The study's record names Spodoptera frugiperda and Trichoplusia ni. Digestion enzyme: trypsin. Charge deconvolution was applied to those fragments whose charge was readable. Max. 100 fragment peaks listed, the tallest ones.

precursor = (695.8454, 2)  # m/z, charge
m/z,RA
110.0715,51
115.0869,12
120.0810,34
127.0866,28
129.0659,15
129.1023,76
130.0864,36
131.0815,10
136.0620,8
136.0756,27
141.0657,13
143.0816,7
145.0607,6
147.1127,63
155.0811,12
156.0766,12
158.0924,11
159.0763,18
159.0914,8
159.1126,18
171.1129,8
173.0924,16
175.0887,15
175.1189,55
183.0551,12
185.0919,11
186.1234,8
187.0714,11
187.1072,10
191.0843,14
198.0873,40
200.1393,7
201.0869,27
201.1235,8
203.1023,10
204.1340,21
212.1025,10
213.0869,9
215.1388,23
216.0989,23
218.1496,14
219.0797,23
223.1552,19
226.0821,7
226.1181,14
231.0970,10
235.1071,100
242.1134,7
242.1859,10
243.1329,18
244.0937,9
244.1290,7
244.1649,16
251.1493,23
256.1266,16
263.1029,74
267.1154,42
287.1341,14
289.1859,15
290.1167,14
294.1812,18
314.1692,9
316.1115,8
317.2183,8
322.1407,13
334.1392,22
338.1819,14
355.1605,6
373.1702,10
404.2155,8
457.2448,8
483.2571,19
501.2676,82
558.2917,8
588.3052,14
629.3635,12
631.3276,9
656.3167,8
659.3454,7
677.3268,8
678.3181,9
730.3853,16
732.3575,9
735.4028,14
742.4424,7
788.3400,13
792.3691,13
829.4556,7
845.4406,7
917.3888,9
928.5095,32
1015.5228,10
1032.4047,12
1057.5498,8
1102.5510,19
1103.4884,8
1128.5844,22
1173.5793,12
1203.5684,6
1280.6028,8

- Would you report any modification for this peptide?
  Yes, list deamidation on N10.

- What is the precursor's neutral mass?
  The expression (m/z − 1.00728) × 2 evaluates to 1389.676 Da.

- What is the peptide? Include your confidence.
  DFAEGELKPN(+0.98)AAK
Reliability: 98%

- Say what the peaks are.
  147.1127 → y1
218.1496 → y2
289.1859 → y3
404.2155 → y4
501.2676 → y5
629.3635 → y6
742.4424 → y7
928.5095 → y9
1057.5498 → y10
1128.5844 → y11
263.1029 → b2
334.1392 → b3
129.1023 → y1-H2O
130.0864 → y1-NH3
200.1393 → y2-H2O
201.1235 → y2-NH3
235.1071 → a2
316.1115 → int(EGE)
355.1605 → int(PN(+0.98)AA)
120.0810 → imm. F

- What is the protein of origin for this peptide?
  Short-chain specific acyl-CoA dehydrogenase, mitochondrial (LOC118274443, A0A2H1V0Y7, Spodoptera frugiperda), residues 42 to 54 (other genes whose proteins hold it: 1).

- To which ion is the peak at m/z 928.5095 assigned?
  It is y9 at m/z 928.5095: the last 9 residues (GELKPNAAK), charge 1+.